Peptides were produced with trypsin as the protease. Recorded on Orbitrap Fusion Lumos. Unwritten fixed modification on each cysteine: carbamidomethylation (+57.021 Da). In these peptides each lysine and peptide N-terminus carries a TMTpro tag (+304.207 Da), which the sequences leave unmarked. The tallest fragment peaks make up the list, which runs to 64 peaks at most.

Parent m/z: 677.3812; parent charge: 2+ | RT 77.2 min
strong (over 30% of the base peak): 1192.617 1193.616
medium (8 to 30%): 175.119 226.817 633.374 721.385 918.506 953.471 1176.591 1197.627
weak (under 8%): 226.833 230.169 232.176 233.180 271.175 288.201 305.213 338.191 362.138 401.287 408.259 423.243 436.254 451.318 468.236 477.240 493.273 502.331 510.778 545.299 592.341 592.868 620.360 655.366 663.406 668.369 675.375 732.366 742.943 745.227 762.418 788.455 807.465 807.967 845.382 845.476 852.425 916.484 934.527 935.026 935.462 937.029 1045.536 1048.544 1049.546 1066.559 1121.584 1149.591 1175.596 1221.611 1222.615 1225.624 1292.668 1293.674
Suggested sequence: MGVEMTLLR [firm, 99%]
Modifications: only the fixed ones | Error: -0.2 ppm | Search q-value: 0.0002 | Measured neutral mass: 1352.748 Da | Residues the ladder does not order: none
Annotated peaks: 175.119 y_1, 288.201 y_2, 401.287 y_3, 502.331 y_4, 633.374 y_5, 762.418 y_6, 918.506 y_8, 436.254 b_1, 493.273 b_2, 592.341 b_3, 721.385 b_4, 852.425 b_5, 953.471 b_6, 1066.559 b_7, 271.175 y_2-17, 935.462 b_6-18, 1048.544 b_7-18, 408.259 a_1, 668.369 prec-18(2+), 362.138 int(EMT), 305.213 whole tag